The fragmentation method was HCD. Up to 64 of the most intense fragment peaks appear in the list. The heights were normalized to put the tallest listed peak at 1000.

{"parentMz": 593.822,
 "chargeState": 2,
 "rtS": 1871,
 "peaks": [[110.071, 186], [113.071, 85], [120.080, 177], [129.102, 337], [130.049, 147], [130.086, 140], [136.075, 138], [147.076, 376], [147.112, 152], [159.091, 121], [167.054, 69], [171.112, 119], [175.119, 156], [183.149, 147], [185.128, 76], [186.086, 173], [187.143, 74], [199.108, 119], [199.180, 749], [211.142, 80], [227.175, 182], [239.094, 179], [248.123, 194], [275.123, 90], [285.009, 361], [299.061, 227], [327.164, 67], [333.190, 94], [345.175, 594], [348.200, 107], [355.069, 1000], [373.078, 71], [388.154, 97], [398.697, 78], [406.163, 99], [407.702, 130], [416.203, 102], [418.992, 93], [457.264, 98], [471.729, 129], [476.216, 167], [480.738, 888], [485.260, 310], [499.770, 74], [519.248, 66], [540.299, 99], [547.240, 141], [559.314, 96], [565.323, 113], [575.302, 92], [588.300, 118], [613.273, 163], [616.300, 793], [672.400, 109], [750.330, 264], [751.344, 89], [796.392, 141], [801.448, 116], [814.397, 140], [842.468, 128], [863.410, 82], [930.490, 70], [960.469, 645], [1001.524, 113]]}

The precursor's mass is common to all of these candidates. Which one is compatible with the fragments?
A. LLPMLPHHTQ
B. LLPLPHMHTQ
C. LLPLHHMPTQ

C, i.e. LLPLHHMPTQ.

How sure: confident, 99%
Ions assigned: 110.07 [imm H]; 130.05 [y1-NH3]; 147.08 [y1]; 199.18 [a2]; 227.18 [b2]; 248.12 [y2]; 327.16 [y3-H2O]; 345.18 [y3]; 348.20 [int(PLH)]; 406.16 [int(HHM)]; 471.73 [y8-H2O(2+)]; 476.22 [y4]; 480.74 [y8(2+)]; 485.26 [int(PLHH)]; 519.25 [int(LHHM)]; 613.27 [y5]; 616.30 [int(PLHHM)]; 750.33 [y6]; 842.47 [b7]; 863.41 [y7]; 960.47 [y8]